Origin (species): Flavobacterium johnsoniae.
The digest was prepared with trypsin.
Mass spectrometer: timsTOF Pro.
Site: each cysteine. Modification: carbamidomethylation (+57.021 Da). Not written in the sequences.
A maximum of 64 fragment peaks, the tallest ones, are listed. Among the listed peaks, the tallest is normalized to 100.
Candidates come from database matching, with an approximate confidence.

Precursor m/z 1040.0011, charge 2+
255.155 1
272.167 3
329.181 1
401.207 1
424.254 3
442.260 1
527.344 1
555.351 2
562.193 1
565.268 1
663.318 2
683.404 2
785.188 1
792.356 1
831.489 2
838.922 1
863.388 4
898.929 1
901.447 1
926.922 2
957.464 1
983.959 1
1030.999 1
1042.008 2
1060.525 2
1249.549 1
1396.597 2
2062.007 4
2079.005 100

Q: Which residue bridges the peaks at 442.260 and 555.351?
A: Delta = 113.091; match: leucine or isoleucine (L/I) (residue mass 113.084).

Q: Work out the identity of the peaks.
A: y(2) +PR at 272.17 | y(3) +E at 401.21 | y(5) +DF at 663.32 | y(6) +E at 792.36 | y(7) +A at 863.39 | y(11) at 1249.55 | y(12) +F at 1396.60 | y(17)^2 at 926.92 | b(5) at 442.26 | b(6) +I at 555.35 | b(7) +Q at 683.40 | b(5)-18 at 424.25 | p-18^2 at 1031.00 | p at 2079.01

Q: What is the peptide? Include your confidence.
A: ILGGTIQFDGDVAEDFEPR
P(correct): 0.99

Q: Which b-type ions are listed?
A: b5, b6 and b7.

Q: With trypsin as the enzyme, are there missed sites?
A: None were missed.